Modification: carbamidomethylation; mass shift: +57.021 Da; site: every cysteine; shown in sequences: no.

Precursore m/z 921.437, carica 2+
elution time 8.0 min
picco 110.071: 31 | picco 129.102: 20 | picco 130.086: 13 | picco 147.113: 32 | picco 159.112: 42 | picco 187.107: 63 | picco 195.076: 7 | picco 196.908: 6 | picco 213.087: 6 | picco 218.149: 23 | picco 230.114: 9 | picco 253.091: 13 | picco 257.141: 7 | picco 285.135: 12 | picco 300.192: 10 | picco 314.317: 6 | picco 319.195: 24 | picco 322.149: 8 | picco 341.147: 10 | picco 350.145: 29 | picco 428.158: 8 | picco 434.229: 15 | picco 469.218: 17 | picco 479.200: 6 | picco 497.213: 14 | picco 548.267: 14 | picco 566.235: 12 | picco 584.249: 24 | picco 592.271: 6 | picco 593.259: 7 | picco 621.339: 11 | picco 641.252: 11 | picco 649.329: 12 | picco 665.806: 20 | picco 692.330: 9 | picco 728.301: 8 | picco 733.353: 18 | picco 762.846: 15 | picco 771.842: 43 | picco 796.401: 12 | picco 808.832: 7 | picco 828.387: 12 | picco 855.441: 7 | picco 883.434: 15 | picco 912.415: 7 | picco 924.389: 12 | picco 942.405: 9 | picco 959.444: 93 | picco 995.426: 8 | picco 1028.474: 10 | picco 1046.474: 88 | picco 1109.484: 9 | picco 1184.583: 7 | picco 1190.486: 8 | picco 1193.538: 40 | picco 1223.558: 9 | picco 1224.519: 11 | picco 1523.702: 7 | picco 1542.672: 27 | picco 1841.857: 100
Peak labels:
147.11: y1 +K
218.15: y2 +A
319.20: y3 +T
434.23: y4 +D
548.27: y5 +N
733.35: y7 +NA
959.44: y9 +PE
1046.47: y10 +S
1193.54: y11 +F
665.81: y12²⁺ +H
1542.67: y14 +PD
771.84: y14²⁺
828.39: y15²⁺ +L
187.11: b2 +SV
300.19: b3 +L
649.33: b6 +PDH
796.40: b7 +F
883.43: b8 +S
1223.56: b11 +PEN
1523.70: b14 +AND
129.10: y1-H2O
130.09: y1-NH3
942.41: y9-NH3
1028.47: y10-H2O
762.85: y14-H2O²⁺
159.11: a2
621.34: a6
855.44: a8
912.42: p-H2O²⁺
1841.86: p
213.09: int. PD
253.09: int. DH
257.14: int. HF-CO
285.14: int. HF
341.15: int. PEN
350.15: int. PDH
469.22: int. HFSP
497.21: int. PDHF
584.25: int. PDHFS
641.25: int. PENAND
110.07: imm. H
Potential peptides:
- SVLPDHFSPENANDTAK: 99%
Chemical formula: C79H120N22O29
Bond coverage: 13 of 16
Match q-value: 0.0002
Residues the ladder does not order: S1-V2, P4-D5, P9-E10

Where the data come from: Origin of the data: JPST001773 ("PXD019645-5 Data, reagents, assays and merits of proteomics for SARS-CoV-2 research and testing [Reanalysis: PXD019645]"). Protease for the digest: trypsin. Which instrument? Orbitrap Fusion Lumos.